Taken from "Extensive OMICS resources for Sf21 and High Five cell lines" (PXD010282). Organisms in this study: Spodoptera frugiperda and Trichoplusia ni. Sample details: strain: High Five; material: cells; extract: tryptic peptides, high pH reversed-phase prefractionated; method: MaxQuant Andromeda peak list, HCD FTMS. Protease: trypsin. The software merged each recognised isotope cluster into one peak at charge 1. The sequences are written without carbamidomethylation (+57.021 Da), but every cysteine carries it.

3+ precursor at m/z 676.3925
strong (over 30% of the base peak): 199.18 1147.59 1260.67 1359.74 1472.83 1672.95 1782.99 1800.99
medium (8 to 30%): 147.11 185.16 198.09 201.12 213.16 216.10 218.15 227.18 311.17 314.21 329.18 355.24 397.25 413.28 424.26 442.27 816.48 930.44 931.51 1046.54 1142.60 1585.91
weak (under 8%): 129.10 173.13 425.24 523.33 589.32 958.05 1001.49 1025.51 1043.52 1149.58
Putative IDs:
1) IIQSIIVLTDDKVEEIAK: 0.99
Formula: C91H159N21O30; Mass error: -0.2 ppm; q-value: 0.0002; Taxon: Trichoplusia ni; Neutral mass: 2026.156 Da; Order not shown by the fragments: K12-V13, E14-I16
Peak annotations: 129.10 = y1-H2O, 147.11 = y1, 185.16 = int(IV-CO), 198.09 = int(QS-H2O), 199.18 = a2, 201.12 = y2-NH3, 213.16 = int(IV), 216.10 = int(QS), 218.15 = y2, 227.18 = b2, 311.17 = int(IQS-H2O), 314.21 = y3-NH3, 329.18 = int(IQS), 355.24 = b3, 413.28 = int(SIIV), 424.26 = b4-H2O, 425.24 = b4-NH3, 442.27 = b4, 589.32 = y5, 816.48 = y7, 931.51 = y8, 1046.54 = y9, 1147.59 = y10, 1260.67 = y11, 1359.74 = y12, 1472.83 = y13, 1585.91 = y14, 1672.95 = y15, 1782.99 = y16-H2O, 1800.99 = y16